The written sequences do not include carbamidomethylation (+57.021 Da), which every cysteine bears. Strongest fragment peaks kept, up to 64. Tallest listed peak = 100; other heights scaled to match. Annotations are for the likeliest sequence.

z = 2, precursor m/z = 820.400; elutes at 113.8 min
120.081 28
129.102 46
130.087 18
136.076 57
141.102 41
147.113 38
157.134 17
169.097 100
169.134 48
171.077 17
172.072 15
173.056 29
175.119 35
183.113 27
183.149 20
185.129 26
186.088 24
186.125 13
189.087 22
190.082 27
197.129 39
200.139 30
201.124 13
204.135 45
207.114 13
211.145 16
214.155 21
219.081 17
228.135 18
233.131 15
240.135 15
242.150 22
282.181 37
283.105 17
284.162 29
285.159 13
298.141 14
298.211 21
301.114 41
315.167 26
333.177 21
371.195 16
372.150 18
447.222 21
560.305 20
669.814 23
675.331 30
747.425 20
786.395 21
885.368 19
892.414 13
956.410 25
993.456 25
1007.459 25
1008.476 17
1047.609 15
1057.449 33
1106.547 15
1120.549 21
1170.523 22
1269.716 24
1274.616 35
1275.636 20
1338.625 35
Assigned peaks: 120.081 (immonium F), 129.102 (y1-H2O), 130.087 (y1-NH3), 147.113 (y1), 171.077 (b2-H2O), 186.125 (y2-H2O), 189.087 (b2), 204.135 (y2), 282.181 (int(IPA)), 284.162 (b3-H2O), 315.167 (y3-H2O), 333.177 (y3), 669.814 (y12²⁺), 885.368 (y7), 956.410 (y8), 993.456 (y9-CH4SO), 1057.449 (y9), 1338.625 (y12)
Best match: STIPALTAEEFM[Oxidation]EGK
Posterior probability: 99%
Alternatives: none close
Formula: C71H114N16O26S
Monoisotopic mass: 1638.7811 Da
Bond coverage: 8 of 14
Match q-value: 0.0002
Measured neutral mass: 1638.785 Da
Residues whose order the peaks leave open: S1-T2, P4-L6, E9-M12

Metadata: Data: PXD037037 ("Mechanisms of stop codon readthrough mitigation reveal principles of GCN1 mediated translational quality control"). Organisms in this study: Caenorhabditis elegans and Homo sapiens. Protease: trypsin. The instrument was Q Exactive HF, and the fragmentation method was HCD.